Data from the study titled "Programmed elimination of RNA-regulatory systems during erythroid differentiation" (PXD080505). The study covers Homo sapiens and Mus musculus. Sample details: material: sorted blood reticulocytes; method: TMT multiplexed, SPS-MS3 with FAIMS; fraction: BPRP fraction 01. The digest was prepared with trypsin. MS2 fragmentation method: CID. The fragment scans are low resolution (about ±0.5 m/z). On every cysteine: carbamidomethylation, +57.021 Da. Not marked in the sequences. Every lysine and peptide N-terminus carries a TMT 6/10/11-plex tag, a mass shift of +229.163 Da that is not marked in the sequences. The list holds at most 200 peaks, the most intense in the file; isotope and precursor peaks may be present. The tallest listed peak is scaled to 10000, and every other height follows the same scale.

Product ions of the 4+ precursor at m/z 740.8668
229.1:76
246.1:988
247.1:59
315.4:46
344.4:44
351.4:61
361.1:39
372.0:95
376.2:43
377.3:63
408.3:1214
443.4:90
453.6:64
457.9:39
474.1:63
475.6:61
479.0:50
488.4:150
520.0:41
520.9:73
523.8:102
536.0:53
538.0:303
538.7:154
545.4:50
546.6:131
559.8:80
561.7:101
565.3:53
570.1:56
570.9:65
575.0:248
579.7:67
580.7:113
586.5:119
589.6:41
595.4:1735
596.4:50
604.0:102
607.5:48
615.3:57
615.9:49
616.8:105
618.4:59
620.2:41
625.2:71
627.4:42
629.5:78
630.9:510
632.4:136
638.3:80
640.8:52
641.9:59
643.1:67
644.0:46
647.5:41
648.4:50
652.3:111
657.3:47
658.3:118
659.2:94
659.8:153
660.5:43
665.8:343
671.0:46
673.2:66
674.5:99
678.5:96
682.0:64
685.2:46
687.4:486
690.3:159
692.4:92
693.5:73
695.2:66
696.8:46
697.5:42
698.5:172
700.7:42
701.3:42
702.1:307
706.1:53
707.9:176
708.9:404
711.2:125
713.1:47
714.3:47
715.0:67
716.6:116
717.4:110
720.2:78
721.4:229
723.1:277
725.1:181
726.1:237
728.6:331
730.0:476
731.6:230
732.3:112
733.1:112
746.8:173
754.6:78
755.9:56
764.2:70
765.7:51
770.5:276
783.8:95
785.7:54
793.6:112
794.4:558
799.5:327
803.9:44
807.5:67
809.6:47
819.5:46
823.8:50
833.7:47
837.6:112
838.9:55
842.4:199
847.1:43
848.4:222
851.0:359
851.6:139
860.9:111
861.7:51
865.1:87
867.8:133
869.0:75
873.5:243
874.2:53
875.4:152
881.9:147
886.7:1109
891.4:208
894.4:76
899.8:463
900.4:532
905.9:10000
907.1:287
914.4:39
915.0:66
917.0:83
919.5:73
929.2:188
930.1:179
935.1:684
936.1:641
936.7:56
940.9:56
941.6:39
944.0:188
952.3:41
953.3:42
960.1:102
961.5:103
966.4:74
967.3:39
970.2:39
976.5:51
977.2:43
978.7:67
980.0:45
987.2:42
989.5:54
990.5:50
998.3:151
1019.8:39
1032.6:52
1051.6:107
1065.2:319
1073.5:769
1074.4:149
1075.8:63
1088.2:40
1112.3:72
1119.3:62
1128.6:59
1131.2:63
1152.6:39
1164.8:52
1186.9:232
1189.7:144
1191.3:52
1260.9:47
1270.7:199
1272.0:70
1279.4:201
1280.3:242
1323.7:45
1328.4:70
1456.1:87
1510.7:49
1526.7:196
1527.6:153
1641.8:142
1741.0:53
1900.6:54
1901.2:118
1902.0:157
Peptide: IKDCVDAPTEGTLNENASFGDAR, carrying a sodium ion in place of a proton (+21.982 Da) at an undetermined site
Conf.: 90%
Protein's organism: Mus musculus
Ions assigned:
ion	m/z
y2	246.1
b3 2+	408.3
b5 2+	538.0
b6 2+	595.4
b7 2+	630.9
y13 2+	687.4
b9 2+	730.0
b10 2+	794.4
y16 2+	851.0
y17 2+	886.7
b21 3+	905.9
y18-H2O 2+	935.1
y20 2+	1073.5